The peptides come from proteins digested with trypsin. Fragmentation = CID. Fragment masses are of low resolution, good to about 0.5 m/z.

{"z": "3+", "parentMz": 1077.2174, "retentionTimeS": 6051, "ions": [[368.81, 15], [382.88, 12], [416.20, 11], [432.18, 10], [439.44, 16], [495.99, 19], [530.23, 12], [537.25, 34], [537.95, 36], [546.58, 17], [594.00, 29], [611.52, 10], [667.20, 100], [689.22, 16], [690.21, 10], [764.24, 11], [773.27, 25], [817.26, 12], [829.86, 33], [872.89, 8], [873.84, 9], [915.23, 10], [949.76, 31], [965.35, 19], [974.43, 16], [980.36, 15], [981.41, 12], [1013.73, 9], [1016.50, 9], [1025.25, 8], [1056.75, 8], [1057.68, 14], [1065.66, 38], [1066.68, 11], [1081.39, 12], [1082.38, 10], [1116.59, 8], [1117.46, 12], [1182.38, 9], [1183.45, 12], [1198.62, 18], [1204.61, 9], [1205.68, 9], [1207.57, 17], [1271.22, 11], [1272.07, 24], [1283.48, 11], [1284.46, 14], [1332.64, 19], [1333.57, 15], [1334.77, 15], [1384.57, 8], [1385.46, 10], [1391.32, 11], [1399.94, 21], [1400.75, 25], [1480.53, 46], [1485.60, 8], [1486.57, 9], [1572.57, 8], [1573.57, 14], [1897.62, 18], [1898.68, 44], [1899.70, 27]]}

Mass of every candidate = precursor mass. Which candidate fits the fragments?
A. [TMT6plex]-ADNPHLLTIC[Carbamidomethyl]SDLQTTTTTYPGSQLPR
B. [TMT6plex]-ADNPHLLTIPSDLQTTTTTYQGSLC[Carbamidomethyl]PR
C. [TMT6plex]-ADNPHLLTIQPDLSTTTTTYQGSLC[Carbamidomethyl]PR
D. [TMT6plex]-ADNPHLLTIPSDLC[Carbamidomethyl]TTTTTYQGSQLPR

Option C, [TMT6plex]-ADNPHLLTIQPDLSTTTTTYQGSLC[Carbamidomethyl]PR. Compare the matched b and y ions: 9 for A, 24 for B, 30 for C and 10 for D.

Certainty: secure, 99%
Fragment matches:
- 382.88: b_5 2+
- 416.20: b_2
- 432.18: y_3
- 439.44: b_6 2+
- 495.99: b_7 2+
- 530.23: b_3
- 546.58: b_8 2+
- 667.20: b_10 2+
- 689.22: y_6
- 690.21: y_6 M+1
- 764.24: b_5
- 817.26: y_7
- 829.86: b_13 2+
- 872.89: b_14 2+
- 949.76: y_17 2+
- 974.43: b_16 2+
- 980.36: y_8
- 1013.73: y_18 2+
- 1081.39: y_9
- 1116.59: b_19-H2O 2+
- 1182.38: y_10
- 1204.61: b_9
- 1205.68: b_9 M+1
- 1207.57: b_20 2+
- 1271.22: b_21 2+
- 1283.48: y_11
- 1332.64: b_10
- 1333.57: b_10 M+1
- 1384.57: y_12
- 1399.94: b_24 2+
- 1485.60: y_13
- 1486.57: y_13 M+1
- 1572.57: y_14
- 1897.62: y_17